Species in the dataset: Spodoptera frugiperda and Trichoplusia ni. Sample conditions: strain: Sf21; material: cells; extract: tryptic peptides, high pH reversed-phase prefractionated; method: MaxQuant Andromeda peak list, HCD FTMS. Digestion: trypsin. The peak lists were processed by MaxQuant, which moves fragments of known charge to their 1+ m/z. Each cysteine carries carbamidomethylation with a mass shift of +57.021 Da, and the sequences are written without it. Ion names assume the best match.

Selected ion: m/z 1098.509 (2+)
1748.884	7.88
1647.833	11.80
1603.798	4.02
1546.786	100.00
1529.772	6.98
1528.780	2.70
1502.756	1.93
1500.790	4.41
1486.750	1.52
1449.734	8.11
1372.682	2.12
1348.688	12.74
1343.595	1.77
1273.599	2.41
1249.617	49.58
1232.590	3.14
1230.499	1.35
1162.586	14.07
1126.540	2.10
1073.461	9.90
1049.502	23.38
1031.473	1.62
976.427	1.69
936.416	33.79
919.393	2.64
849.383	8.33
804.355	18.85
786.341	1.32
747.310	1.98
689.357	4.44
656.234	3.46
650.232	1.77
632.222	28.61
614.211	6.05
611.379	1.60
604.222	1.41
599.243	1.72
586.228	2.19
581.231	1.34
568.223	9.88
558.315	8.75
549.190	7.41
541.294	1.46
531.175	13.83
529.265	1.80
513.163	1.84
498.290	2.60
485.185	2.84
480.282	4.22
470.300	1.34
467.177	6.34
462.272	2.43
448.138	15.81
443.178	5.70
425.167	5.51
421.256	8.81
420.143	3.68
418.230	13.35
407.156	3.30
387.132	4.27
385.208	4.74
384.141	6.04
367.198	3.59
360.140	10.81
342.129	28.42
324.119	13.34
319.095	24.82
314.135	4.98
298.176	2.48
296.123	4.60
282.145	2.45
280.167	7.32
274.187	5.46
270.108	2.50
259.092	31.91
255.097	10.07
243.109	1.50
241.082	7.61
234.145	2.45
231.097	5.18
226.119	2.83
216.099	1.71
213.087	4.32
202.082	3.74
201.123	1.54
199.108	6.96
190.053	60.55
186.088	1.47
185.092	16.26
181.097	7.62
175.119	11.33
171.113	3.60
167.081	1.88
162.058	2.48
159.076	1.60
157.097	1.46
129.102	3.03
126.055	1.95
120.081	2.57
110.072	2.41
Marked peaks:
175.12: y1+ +R
274.19: y2+ +V
421.26: y3+ +F
558.32: y4+ +H
689.36: y5+ +M
849.38: y6+ +C
936.42: y7+ +S
1049.50: y8+ +I
1162.59: y9+ +L
1249.62: y10+ +S
1348.69: y11+ +V
1449.73: y12+ +T
1546.79: y13+ +P
1647.83: y14+ +T
1748.88: y15+ +T
190.05: b1+ +[Acetyl]-M[Oxidation]
319.10: b2+ +E
448.14: b3+ +E
549.19: b4+ +T
650.23: b5+ +T
541.29: y4-NH3+
919.39: y7-NH3+
1232.59: y10-NH3+
1528.78: y13-H2O+
1529.77: y13-NH3+
255.10: b2-CH4SO+
384.14: b3-CH4SO+
485.19: b4-CH4SO+
531.18: b4-H2O+
632.22: b5-H2O+
162.06: a1+
420.14: a3+
171.11: internal-TP-CO
181.10: internal-TP-H2O
199.11: internal-TP
201.12: internal-TV
213.09: internal-ET-H2O
231.10: internal-ET
241.08: internal-EE-H2O
259.09: internal-EE
280.17: internal-PTV-H2O
298.18: internal-PTV
342.13: internal-EET-H2O
360.14: internal-EET
385.21: internal-PTVS
498.29: internal-PTVSL
611.38: internal-PTVSLI
110.07: immonium H
120.08: immonium F
Ranked matches:
1. [Acetyl]-M[Oxidation]EETTPTVSLISCMHFVR (prob. 0.99)
Modified residues: acetylation on the N-terminus and oxidation on M1
Formula: C93H150N24O31S3
Calculated mass: 2195.0061 Da
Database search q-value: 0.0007